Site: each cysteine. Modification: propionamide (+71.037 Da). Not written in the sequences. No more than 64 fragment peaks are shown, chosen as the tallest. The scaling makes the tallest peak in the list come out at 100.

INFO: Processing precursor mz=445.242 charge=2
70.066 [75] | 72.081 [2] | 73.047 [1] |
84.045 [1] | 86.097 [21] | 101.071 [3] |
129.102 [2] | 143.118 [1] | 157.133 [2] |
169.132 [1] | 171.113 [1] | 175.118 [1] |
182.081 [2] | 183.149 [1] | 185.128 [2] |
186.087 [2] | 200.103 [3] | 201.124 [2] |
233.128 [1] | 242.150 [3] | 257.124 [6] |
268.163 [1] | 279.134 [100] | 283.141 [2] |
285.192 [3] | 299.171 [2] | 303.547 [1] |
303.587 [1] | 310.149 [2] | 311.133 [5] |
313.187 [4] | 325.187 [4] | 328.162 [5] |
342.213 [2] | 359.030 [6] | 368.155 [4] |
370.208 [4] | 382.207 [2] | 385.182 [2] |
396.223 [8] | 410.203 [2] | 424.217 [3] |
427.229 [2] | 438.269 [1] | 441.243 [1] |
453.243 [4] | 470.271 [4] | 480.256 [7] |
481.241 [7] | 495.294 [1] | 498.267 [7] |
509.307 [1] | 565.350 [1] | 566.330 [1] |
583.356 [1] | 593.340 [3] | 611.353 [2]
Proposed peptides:
- QGAAIGIPY - very strong, 99%
Calculated mass: 888.4705 Da | Matched intensity: 80% | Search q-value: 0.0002 | Protein match: Zeta-crystallin (CRYZ, O97764) | Protein's organism: Bos taurus | Residues whose order the peaks leave open: Q1-G2
Annotation: 70.066 (imm P), 84.045 (imm Q-NH3), 86.097 (imm L/I), 101.071 (a1), 143.118 (internal-IG-CO), 157.133 (internal-AI-CO), 171.113 (internal-IG), 182.081 (y1), 185.128 (internal-AI), 186.087 (b2), 200.103 (internal-GAA), 242.150 (internal-AIG), 257.124 (b3), 268.163 (internal-GIP), 279.134 (y2), 310.149 (b4-H2O), 311.133 (b4-NH3), 313.187 (internal-GAAI), 328.162 (b4), 424.217 (b5-NH3), 441.243 (b5), 470.271 (a6), 480.256 (b6-H2O), 481.241 (b6-NH3), 498.267 (b6), 583.356 (a7), 593.340 (b7-H2O), 611.353 (b7)

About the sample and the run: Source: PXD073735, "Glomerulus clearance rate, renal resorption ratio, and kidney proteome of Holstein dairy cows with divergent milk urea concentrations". The sample was taken from Bos taurus. Conditions of this sample: strain: German Holstein; material: kidney cortex and medulla; medium: total mixed ration, 15% crude protein. The protease used was trypsin. Instrument used: Q Exactive HF.